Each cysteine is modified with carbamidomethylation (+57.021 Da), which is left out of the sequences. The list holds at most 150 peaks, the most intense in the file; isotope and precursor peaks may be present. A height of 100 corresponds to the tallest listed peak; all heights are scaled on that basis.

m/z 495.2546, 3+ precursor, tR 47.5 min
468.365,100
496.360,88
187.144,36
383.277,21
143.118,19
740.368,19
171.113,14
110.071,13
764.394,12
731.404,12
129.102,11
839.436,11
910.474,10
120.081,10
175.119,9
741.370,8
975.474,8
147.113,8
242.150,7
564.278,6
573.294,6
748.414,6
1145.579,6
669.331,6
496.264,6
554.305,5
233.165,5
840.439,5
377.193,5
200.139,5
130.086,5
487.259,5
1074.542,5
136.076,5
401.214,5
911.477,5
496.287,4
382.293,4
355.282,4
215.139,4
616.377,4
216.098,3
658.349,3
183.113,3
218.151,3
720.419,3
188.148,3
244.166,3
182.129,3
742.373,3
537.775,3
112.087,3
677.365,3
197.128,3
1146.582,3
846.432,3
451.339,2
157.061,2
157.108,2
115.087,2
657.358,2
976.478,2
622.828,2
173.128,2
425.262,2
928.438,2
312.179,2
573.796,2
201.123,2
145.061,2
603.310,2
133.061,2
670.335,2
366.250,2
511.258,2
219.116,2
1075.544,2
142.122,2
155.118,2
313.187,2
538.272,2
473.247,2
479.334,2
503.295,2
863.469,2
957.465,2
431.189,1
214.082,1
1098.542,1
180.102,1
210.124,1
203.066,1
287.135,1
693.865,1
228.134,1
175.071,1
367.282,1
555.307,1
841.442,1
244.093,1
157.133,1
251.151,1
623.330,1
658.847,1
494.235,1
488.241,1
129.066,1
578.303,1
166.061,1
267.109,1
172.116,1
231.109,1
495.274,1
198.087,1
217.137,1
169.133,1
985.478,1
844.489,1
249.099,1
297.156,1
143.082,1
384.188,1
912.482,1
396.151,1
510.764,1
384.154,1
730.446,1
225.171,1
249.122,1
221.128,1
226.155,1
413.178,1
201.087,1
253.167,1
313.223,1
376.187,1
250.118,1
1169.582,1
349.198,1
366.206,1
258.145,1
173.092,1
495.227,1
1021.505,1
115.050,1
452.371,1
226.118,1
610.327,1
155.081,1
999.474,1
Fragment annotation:
- 175.119: y1 +R
- 312.179: y2 +H
- 425.262: y3 +L
- 554.305: y4 +E
- 669.331: y5 +D
- 740.368: y6 +A
- 839.436: y7 +V
- 910.474: y8 +A
- 215.139: b2 +TI
- 157.108: y1-H2O
- 1021.505: y9-NH3
- 510.764: y9-H2O++
- 511.258: y9-NH3++
- 197.128: b2-H2O
- 187.144: a2
- 244.166: a3
- 242.150: int. AVA
- 258.145: int. IGS
- 287.135: int. SQA
- 110.071: Imm-H
- 112.087: Imm-R-NH3
- 188.148: a2 13C
- 555.307: y4 13C
- 670.335: y5 13C
- 741.370: y6 13C
- 742.373: y6 13C2
- 840.439: y7 13C
- 841.442: y7 13C2
- 911.477: y8 13C
- 912.482: y8 13C2
Match: TIGSSQAVADELHR (0.99)
Formula: C61H102N20O23
Theoretical neutral mass: 1482.7427 Da
Precursor mass error: -0.5 ppm
Matched intensity: 24%
Cleavages seen: 9 of 13
Specificity: one end was not made by the enzyme
Residues whose order the peaks leave open: T1-I2, G3-Q6

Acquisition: Proteins were proteolysed with trypsin. Instrument: Orbitrap Exploris 480 (fragmentation by HCD).